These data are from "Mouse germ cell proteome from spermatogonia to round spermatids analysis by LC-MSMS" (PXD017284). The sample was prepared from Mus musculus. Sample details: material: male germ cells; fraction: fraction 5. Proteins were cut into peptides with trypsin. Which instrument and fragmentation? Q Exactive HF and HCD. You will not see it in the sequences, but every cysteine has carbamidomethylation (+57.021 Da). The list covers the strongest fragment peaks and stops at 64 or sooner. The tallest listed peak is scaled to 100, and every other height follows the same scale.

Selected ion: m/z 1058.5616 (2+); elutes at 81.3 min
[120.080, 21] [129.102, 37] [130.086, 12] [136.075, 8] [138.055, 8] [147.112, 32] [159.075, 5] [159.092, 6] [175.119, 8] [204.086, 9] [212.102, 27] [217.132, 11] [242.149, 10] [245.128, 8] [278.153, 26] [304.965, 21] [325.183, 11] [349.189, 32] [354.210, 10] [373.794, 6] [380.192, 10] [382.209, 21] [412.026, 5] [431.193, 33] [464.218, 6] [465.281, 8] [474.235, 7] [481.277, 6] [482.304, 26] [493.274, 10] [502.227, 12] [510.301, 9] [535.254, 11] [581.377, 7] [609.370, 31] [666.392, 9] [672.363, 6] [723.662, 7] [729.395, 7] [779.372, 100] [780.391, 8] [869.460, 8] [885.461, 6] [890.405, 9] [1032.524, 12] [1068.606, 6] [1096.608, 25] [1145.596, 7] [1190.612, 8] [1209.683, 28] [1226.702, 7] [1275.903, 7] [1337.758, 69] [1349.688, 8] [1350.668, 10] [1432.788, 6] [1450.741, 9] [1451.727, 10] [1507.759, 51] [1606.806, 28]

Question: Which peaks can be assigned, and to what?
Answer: {"120.080": "Imm-F", "129.102": "y1-H2O", "130.086": "y1-NH3", "136.075": "Imm-Y", "147.112": "y1", "212.102": "int PN", "217.132": "int PF-CO", "242.149": "int LQ", "245.128": "int PF", "278.153": "y2", "325.183": "int PNI", "349.189": "y3", "380.192": "b4-NH3", "382.209": "int GPNI", "431.193": "int PFAD", "464.218": "y4", "481.277": "int PNIVG", "482.304": "a5", "493.274": "b5-NH3", "502.227": "int PFADA", "510.301": "b5", "535.254": "y5", "581.377": "a6", "609.370": "b6", "666.392": "b7", "779.372": "y7", "890.405": "y8-NH3", "1096.608": "b11", "1190.612": "y11", "1209.683": "b12", "1337.758": "b13", "1450.741": "y13", "1507.759": "y14", "1606.806": "y15"}

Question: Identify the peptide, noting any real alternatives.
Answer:
1) KGPNIVGPYGILQPFADAMK (99%)